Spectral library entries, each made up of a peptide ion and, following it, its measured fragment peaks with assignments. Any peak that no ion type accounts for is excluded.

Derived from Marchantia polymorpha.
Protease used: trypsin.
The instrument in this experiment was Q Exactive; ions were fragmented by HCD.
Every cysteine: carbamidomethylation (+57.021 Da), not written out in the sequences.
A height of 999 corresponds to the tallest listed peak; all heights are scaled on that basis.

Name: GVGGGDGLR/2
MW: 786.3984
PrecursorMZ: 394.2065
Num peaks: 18
112.09 13 immonium R-NH3
115.05 25 int. GG
129.10 999 a2+
143.12 13 int. GL-CO
157.10 179 b2+
157.11 11 y1-H2O+
158.09 18 y1-NH3+
171.11 14 int. GL
175.12 75 y1+
214.12 11 b3+
250.14 12 y5-H2O++
288.20 12 y2+
328.20 14 y3-NH3+
345.22 173 y3+
385.20 41 p-H2O++
517.27 36 y5+
574.30 50 y6+
631.32 582 y7+
Confidence: confident

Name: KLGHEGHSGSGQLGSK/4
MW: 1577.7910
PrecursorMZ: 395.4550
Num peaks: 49
101.07 277 immonium Q
101.11 47 a1+
102.06 40 immonium E
110.07 290 immonium H
117.07 91 int. SG-CO
129.10 822 y1-H2O+
130.09 359 y1-NH3+
145.06 142 int. SG
147.11 539 y1+
167.09 51 int. GH-CO
171.11 78 int. LG
186.09 53 int. GQ
195.09 75 int. GH
202.63 120 y4++
210.13 77 b4-NH3++
216.14 113 y2-H2O+
225.16 51 b2-NH3+
234.15 373 y2+
257.65 71 y5-H2O++
273.12 39 int. SGQ
273.16 130 y3-H2O+
291.17 999 y3+
324.13 49 int. GHE
349.84 54 b11+++
371.69 132 b7-NH3++
380.20 177 b7++
386.24 52 y4-H2O+
404.25 528 y4+
423.71 47 b8++
436.27 43 b4+
443.22 58 b9-H2O++
443.72 67 b9-NH3++
452.23 63 b9++
486.74 67 b10-H2O++
487.24 82 b10-NH3++
495.75 106 b10++
515.26 140 b11-H2O++
515.28 150 y5-NH3+
515.75 217 b11-NH3++
524.26 487 b11++
572.31 120 y6-NH3+
579.28 55 b12-H2O++
579.77 139 b12-NH3++
588.28 192 b12++
589.34 59 y6+
659.34 57 y7-NH3+
676.36 53 y7+
716.37 35 y8-NH3+
759.39 59 b7+
Confidence: confident

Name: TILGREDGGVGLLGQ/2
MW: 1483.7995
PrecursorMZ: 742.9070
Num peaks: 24
101.07 453 immonium Q
102.06 154 immonium E
130.05 250 y1-NH3+
147.08 692 y1+
186.09 202 y2-H2O+
187.07 461 y2-NH3+
187.14 854 a2+
204.10 999 y2+
215.14 337 b2+
230.08 88 int. DGG
284.20 93 int. ILG
299.17 246 y3-H2O+
300.16 105 y3-NH3+
317.18 307 y3+
341.22 144 int. GLLG
487.29 87 y5+
519.27 107 b11-H2O++
575.82 99 b12-H2O++
785.42 103 b7+
1055.55 359 b11+
1140.64 105 a12+
1168.64 350 b12+
1270.68 108 y13+
1281.72 318 b13+
Confidence: confident